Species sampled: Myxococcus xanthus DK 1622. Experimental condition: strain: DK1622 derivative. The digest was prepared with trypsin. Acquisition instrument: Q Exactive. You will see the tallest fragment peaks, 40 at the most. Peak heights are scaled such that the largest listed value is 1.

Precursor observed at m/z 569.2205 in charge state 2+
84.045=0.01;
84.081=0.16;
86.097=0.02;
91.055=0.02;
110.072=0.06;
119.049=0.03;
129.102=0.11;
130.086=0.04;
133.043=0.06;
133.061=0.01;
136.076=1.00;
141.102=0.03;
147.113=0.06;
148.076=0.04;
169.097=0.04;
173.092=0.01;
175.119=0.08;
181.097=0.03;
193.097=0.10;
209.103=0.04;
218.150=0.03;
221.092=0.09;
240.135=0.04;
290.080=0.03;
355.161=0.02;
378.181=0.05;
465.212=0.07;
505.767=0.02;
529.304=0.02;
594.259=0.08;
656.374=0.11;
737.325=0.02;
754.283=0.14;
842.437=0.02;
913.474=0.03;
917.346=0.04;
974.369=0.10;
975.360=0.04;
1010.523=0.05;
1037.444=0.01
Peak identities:
147.113  y1
218.150  y2
378.181  y3
465.212  y4
594.259  y5
754.283  y6
917.346  y7
974.369  y8
221.092  b2
129.102  y1-H2O
130.086  y1-NH3
193.097  a2
290.080  C(+57.02)E internal
84.045  E-H2O immonium
84.081  K-NH3 immonium
133.043  C(cam) immonium
136.076  Y immonium
Leading candidate: YGYC(+57.02)ESC(+57.02)AK
Confidence: 99%
Molecular formula: C47H68N12O17S2; Theoretical neutral mass: 1136.4267 Da; Mass error: -0.2 ppm; Bonds covered: 8 of 8; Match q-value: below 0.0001; Organism: Myxococcus xanthus; Observed mass: 1136.426 Da; Order not shown by the fragments: none
Likely also present: KPAADPAVVDR, charge 2, m/z 569.81; its peaks: y1 175.119, y6 656.374, y8 842.437, y9 913.474, y10 1010.523